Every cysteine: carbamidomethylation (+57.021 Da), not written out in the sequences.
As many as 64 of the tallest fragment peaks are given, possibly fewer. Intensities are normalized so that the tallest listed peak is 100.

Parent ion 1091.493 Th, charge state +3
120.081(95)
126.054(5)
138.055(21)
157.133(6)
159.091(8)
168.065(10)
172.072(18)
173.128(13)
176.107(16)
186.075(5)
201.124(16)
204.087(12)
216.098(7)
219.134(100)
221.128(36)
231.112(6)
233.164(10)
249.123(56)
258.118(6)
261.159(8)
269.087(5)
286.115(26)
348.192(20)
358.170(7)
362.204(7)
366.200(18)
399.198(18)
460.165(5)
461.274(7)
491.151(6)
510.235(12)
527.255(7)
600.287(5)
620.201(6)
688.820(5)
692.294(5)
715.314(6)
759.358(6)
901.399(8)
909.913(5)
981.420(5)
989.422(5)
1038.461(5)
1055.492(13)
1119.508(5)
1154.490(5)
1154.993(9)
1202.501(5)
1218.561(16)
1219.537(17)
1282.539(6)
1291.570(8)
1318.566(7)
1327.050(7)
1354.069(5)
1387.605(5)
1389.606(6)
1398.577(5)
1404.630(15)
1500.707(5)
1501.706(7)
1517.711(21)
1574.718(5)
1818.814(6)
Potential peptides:
- NGNLQYDLHYWLGNECSQDESGAAAIFTV: 90%
PTMs: only the fixed ones | Molecular formula: C143H206N38O49S | Share of listed intensity explained: 76% | Precursor neutral mass: 3271.457 Da | Residues the ladder does not order: N1-G2, Y6-H9, N14-C16, S17-D19, E20-I26, T28-V29
Peak annotations: 219.134 is y2; 366.200 is y3; 172.072 is b2; 286.115 is b3; 399.198 is b4; 527.255 is b5; 1055.492 is b9; 1218.561 is b10; 1404.630 is b11; 1517.711 is b12; 759.358 is b12^2; 1574.718 is b13; 989.422 is b16^2; 1154.490 is b19^2; 201.124 is y2-H2O; 348.192 is y3-H2O; 461.274 is y4-H2O; 269.087 is b3-NH3; 510.235 is b5-NH3; 901.399 is b8-NH3; 1038.461 is b9-NH3; 1387.605 is b11-NH3; 1500.707 is b12-NH3; 1282.539 is b22-NH3^2; 258.118 is a3; 216.098 is internal SQ; 221.128 is internal FT-CO; 231.112 is internal FT-H2O; 233.164 is internal IF-CO; 249.123 is internal FT; 261.159 is internal IF; 362.204 is internal IFT; 460.165 is internal SQDE; 491.151 is internal NECS; 600.287 is internal LHYW; 120.081 is imm. F; 159.091 is imm. W; 1154.993 is b19^2 iso1; 1501.706 is b12-NH3 iso1

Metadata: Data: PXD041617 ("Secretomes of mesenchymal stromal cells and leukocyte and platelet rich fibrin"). Source species: Homo sapiens. The sample: material: L-PRF conditioned medium; extract: conditioned medium, 3 kDa ultrafiltration. Digestion was done with trypsin. Instrument: LTQ Orbitrap Elite, HCD.